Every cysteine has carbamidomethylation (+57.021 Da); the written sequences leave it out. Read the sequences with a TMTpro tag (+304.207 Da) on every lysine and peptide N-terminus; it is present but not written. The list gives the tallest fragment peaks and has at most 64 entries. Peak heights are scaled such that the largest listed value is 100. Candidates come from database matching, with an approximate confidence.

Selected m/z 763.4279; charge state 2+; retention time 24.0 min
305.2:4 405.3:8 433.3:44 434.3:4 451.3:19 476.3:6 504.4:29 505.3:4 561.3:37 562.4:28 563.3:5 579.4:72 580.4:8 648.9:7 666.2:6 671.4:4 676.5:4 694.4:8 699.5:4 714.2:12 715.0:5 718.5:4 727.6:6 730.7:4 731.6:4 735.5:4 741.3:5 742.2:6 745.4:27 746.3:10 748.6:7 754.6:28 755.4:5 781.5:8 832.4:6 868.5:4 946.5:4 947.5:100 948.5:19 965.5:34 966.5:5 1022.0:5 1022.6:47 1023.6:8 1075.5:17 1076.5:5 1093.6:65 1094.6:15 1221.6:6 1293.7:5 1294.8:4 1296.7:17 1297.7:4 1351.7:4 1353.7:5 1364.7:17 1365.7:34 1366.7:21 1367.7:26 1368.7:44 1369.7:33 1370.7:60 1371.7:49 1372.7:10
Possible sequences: {"QAGPSSDQK": "near certain"}
Modified residues: only the fixed ones
Chemical formula: C52[13C]14H110N14[15N]4O22
Matched intensity: 55%
Bond coverage: 8 of 8
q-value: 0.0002
Protein: Phosphatidate cytidylyltransferase, mitochondrial (TAMM41, Q96BW9)
Protein positions: 37-45
Taxon: Homo sapiens
Identified fragments: 947.5 (b7), 579.4 (y2), 1093.6 (y8), 1022.6 (y7), 433.3 (b1), 561.3 (b3), 965.5 (y6), 504.4 (b2), 754.6 (parent-18^2+), 745.4 (b5), 451.3 (y1), 1075.5 (b8), 1094.6 (y8 iso1), 746.3 (b5 iso1), 694.4 (y3), 1023.6 (y7 iso1), 580.4 (y2 iso1), 405.3 (a1), 781.5 (y4), 832.4 (b6), 476.3 (a2), 966.5 (y6 iso1), 868.5 (y5), 676.5 (y3-18), 505.3 (b2 iso1)

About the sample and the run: Sample species: Homo sapiens. Conditions of this sample: material: retina (macular punch inferior to fovea); mixed in multiplex: post-mortem interval 12 h and 18 h, 7 donors; fraction: high pH fraction 21% acetonitrile. The digesting enzyme was trypsin. MS instrument: Orbitrap Eclipse | fragmentation: CID. Fragment masses are of low resolution, good to about 0.5 m/z.